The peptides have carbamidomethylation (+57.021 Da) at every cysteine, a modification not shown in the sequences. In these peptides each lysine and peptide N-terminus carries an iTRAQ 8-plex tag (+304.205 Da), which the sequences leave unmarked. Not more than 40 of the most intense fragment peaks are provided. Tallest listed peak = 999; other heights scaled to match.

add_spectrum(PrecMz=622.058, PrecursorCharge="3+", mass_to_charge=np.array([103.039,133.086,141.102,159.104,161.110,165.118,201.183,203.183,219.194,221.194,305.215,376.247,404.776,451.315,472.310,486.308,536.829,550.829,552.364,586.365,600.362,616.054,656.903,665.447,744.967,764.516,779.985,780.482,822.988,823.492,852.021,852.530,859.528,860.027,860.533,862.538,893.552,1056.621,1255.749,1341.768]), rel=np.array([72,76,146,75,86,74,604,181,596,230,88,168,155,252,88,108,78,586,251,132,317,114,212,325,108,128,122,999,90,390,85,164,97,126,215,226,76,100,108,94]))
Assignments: 305.215 [whole tag]; 376.247 [b1]; 404.776 [b2^2]; 451.315 [y1]; 486.308 [b3^2]; 550.829 [b4^2]; 552.364 [y2]; 600.362 [b5^2]; 616.054 [precursor-H2O^3]; 656.903 [b6^2]; 665.447 [y3]; 744.967 [y7^2]; 764.516 [y4]; 893.552 [y5]; 1056.621 [y6]
Proposed peptides:
1. AKYEVLTK [high]
Formula: C65[13C]21H146N19[15N]3O22 | Theoretical neutral mass: 1863.1598 Da | Residues whose order the peaks leave open: none

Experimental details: The biological source of the sample is Phaeodactylum tricornutum. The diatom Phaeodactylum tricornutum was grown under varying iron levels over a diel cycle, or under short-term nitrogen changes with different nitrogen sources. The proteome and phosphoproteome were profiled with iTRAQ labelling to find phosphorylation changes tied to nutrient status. Sample details: material: cells; fraction: fraction 1. The data come from LTQ Orbitrap Velos.